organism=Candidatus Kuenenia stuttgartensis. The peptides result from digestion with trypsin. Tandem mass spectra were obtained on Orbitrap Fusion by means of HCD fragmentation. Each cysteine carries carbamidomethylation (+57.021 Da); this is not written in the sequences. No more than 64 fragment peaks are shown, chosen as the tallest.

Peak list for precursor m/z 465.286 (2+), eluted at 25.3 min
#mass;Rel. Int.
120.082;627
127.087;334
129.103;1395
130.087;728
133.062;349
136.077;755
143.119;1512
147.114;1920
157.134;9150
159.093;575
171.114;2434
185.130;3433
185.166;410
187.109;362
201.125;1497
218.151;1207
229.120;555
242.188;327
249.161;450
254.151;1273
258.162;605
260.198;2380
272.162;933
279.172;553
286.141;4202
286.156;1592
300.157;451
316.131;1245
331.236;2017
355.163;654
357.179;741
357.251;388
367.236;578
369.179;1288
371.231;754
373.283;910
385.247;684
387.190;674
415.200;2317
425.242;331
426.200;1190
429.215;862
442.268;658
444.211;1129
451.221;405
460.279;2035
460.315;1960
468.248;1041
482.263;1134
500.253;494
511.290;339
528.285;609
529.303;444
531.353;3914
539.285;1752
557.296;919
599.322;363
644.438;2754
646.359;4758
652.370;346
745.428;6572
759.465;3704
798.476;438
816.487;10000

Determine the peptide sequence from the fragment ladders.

The uncharged mass of the precursor at m/z 465.286 (2+) is 928.557 Da.

y ions in order from the C-terminus, measured from water plus a proton (19.018):
y1 147.114: +128.096 = K
y2 260.198: +113.084 = L/I
y3 373.283: +113.085 = L/I
y4 460.315: +87.032 = S
y5 531.353: +71.038 = A
y6 644.438: +113.085 = L/I
y7 759.465: +115.027 = D
y8 816.487: +57.022 = G
From the last y ion up to MH+: 113.08 = L/I

b series, read from the N-terminus, beginning at a proton (1.007):
b2 171.114: +170.107 = tentatively A + V, or G + L/I, order unknown
b3 286.141: +115.027 = D
b ion 557.296: +271.155 = residues not identified by this step
From: last b ion; to: whole peptide (MH+ - H2O); difference: 354.26 = residues not identified by this step

The sequence assigned to this spectrum is LGDIASIIK, and its computed mass is 928.559 Da. The steps do not tell L from I, so the letters chosen there are not shown by the ladders.

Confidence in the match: 99%
Peak assignments: 129.103 (y1-H2O), 130.087 (y1-NH3), 143.119 (a2), 147.114 (y1), 157.134 (int IA-CO), 171.114 (b2), 185.130 (int IA), 201.125 (int SI), 229.120 (int DI), 242.188 (y2-H2O), 254.151 (int IAS-H2O), 260.198 (y2), 272.162 (int IAS), 286.141 (b3), 300.157 (int DIA), 357.179 (int GDIA), 371.231 (y7-H2O 2+), 373.283 (y3), 385.247 (int IASI), 387.190 (int DIAS), 460.315 (y4), 529.303 (a6), 531.353 (y5), 539.285 (b6-H2O), 557.296 (b6), 644.438 (y6), 652.370 (b7-H2O), 759.465 (y7), 798.476 (y8-H2O), 816.487 (y8)